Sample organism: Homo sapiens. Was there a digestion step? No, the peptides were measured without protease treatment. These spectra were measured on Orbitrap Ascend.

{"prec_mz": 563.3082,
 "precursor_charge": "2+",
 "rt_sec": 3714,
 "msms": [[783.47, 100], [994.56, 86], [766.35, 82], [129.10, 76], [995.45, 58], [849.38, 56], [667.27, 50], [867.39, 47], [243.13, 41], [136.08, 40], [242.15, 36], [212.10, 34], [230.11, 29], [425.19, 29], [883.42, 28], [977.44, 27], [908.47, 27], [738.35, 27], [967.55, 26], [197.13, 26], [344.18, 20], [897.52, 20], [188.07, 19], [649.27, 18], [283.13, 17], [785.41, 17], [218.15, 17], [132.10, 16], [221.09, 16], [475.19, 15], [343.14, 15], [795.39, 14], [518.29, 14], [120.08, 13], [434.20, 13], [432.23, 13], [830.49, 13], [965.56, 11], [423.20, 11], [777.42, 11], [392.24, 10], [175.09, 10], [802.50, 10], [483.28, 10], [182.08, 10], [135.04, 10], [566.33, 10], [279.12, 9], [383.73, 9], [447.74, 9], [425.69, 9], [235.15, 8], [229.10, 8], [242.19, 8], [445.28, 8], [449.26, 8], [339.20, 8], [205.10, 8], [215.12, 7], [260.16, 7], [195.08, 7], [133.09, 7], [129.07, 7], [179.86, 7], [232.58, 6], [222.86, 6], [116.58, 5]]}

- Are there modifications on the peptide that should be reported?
  No, none.

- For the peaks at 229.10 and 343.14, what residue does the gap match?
  The peaks are 114.04 apart, matching asparagine (N) with residue mass 114.04.

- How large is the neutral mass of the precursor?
  From (m/z − 1.00728) × 2 we get 1124.602 Da.

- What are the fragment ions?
  y(2) (218.15), y(4) (445.28), y(7) (783.47), y(7)²⁺ (392.24), y(8) (897.52), y(8)²⁺ (449.26), y(9) (994.56), b(2) (229.10), b(3) (343.14), b(7) (795.39), b(8) (908.47), y(7)-NH3²⁺ (383.73), internal PQL (339.20), internal PQLNI (566.33)

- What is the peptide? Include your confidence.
  MPNPQLNIKA 99%
Looks chimeric with: KYMEDVTQI, charge 2, m/z 563.78; its peaks: y(1) (132.10), y(2) (260.16), b(3) (423.20), b(5) (667.27), b(6) (766.35), b(7) (867.39), b(8) (995.45)